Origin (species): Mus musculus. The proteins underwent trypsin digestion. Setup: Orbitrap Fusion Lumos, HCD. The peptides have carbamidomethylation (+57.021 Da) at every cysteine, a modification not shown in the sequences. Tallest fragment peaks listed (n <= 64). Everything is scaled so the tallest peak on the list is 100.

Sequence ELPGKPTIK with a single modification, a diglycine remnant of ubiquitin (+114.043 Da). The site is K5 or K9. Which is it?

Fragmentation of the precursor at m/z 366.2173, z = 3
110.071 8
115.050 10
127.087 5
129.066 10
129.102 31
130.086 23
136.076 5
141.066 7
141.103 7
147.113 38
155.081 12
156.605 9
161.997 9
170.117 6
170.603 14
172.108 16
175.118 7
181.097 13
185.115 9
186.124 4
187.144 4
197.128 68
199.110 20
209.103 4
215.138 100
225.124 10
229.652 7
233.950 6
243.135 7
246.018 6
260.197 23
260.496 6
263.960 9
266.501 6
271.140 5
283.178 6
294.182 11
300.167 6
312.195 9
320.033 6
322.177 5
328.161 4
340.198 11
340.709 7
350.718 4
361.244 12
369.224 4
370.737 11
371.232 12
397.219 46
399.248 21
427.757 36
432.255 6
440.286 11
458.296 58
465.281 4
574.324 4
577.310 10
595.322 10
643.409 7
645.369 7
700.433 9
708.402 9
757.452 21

Supporting ion data: y1 at 147.113, y2 at 260.197 and y4 at 458.296. Fit: K5, not K9. Modification site K5, peptide ELPGK[GG]PTIK.

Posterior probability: 0.99
Assigned peaks: 147.113 -> y1 +K; 260.197 -> y2 +I; 361.244 -> y3 +T; 458.296 -> y4 +P; 229.652 -> y4^2; 700.433 -> y5 +K[GG]; 350.718 -> y5^2; 757.452 -> y6 +G; 427.757 -> y7^2 +P; 243.135 -> b2 +EL; 129.102 -> y1-H2O; 130.086 -> y1-NH3; 440.286 -> y4-H2O; 225.124 -> b2-H2O; 322.177 -> b3-H2O; 215.138 -> a2; 127.087 -> internal-PG-CO; 155.081 -> internal-PG; 300.167 -> internal-GK[GG]; 340.198 -> internal-K[GG]P; 397.219 -> internal-PGK[GG]; 595.322 -> internal-PGK[GG]PT; 708.402 -> internal-PGK[GG]PTI